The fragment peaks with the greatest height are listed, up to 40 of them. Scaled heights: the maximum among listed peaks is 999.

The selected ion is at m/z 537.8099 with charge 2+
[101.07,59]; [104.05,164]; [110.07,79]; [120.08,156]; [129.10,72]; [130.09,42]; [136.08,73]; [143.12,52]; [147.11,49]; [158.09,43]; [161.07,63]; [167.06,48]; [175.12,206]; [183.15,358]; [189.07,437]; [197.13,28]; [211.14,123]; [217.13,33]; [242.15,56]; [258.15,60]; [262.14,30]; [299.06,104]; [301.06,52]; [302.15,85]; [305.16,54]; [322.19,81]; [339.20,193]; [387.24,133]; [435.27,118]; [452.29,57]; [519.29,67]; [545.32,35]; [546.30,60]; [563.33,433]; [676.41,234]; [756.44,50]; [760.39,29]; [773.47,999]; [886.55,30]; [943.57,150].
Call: MGLPIQIFR
Certainty: 99%
Modifications: none
Chemical formula: C50H83N13O11S
Cleavages seen: 8 of 8
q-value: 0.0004
Precursor neutral mass: 1073.605 Da
Order not shown by the fragments: none
Identified fragments: 773.47 -> y6, 189.07 -> b2, 563.33 -> y4, 183.15 -> int(LP-28), 676.41 -> y5, 175.12 -> y1, 339.20 -> int(PIQ), 104.05 -> imm(M), 120.08 -> imm(F), 943.57 -> y8, 387.24 -> y6^2+, 211.14 -> int(LP), 435.27 -> y3, 302.15 -> b3, 322.19 -> y2, 161.07 -> a2, 546.30 -> y4-17, 101.07 -> imm(Q), 452.29 -> int(LPIQ), 242.15 -> int(IQ), 305.16 -> y2-17, 756.44 -> y6-17, 158.09 -> y1-17, 545.32 -> y4-18, 886.55 -> y7

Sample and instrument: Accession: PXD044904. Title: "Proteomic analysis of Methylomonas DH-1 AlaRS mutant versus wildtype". Source organism: Methylomonas sp. Recorded for this sample: strain: DH-1; material: cells; medium: nitrate mineral salts medium with 20% methane. Digest: trypsin. The measurements used Q Exactive Plus as the mass spectrometer and HCD for fragmentation.